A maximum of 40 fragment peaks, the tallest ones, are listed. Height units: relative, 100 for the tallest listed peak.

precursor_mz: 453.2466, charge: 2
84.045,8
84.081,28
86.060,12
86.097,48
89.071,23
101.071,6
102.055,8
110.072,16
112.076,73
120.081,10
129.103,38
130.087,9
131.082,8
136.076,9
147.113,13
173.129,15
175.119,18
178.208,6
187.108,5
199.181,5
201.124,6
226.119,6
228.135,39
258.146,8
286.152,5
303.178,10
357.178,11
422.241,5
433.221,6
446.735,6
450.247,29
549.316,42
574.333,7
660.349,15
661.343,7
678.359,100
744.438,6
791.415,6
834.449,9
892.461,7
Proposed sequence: (ac)-KGELNFR
Est. probability: 0.95
Mods: acetylation on the N-terminus | Molecular formula: C40H64N12O12 | Backbone bonds with an ion: 3 of 6 | Observed mass: 904.479 Da | Order not fixed by the main ion series: K1-G2, L4-F6
Fragment annotation:
84.045,8 E-H2O immonium
84.081,28 K-NH3 immonium
86.060,12 none
86.097,48 L/I immonium
89.071,23 none
101.071,6 none
102.055,8 E immonium
110.072,16 none
112.076,73 none
120.081,10 F immonium
129.103,38 none
130.087,9 none
131.082,8 none
136.076,9 none
147.113,13 none
173.129,15 none
175.119,18 y1
178.208,6 none
187.108,5 none
199.181,5 none
201.124,6 none
226.119,6 none
228.135,39 b2
258.146,8 none
286.152,5 none
303.178,10 none
357.178,11 b3
422.241,5 none
433.221,6 none
446.735,6 none
450.247,29 none
549.316,42 y4
574.333,7 none
660.349,15 y5-H2O
661.343,7 y5-H2O M+1
678.359,100 y5
744.438,6 none
791.415,6 none
834.449,9 none
892.461,7 none

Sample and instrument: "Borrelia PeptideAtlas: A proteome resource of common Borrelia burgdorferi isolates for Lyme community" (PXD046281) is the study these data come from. The sample originates from Borreliella burgdorferi. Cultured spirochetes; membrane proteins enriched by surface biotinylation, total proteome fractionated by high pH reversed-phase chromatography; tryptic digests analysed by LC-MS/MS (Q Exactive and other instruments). Sample details: run type: fraction series; strain: B31-5A4; extract: total proteome, high pH reversed-phase fractionation; fraction: fraction 14.